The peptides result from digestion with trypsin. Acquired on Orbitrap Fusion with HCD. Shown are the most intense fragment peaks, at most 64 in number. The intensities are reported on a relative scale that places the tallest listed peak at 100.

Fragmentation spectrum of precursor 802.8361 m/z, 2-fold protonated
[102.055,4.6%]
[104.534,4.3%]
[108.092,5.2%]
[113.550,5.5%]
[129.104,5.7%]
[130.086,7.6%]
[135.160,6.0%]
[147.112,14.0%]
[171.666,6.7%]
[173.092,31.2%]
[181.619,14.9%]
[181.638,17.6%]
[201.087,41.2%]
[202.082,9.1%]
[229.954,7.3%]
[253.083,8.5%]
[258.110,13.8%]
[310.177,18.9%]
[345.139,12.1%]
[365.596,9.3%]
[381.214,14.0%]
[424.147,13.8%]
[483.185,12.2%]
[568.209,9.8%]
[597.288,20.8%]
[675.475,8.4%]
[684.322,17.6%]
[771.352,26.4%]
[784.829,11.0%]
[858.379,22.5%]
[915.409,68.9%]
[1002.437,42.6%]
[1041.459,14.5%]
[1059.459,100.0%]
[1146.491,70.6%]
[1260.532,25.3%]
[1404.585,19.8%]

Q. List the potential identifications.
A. AEGSNSGSGSSSSEAYK
Probability: 0.99

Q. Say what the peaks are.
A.
mz,ion
1059.459,y11
1146.491,y12
915.409,y9
1002.437,y10
201.087,b2
173.092,a2
771.352,y7
1260.532,y13
858.379,y8
597.288,y5
1404.585,y15
310.177,y2
684.322,y6
147.112,y1
381.214,y3
258.110,b3
345.139,b4
202.082,SN internal
130.086,y1-NH3
102.055,immonium E

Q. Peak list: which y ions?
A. y1, y2, y3, y5, y6, y7, y8, y9, y10, y11, y12, y13 and y15.

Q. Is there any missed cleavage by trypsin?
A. Count: 0.

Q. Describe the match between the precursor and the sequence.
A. Calculation gives m/z 802.8372, hence an error of -1.3 ppm.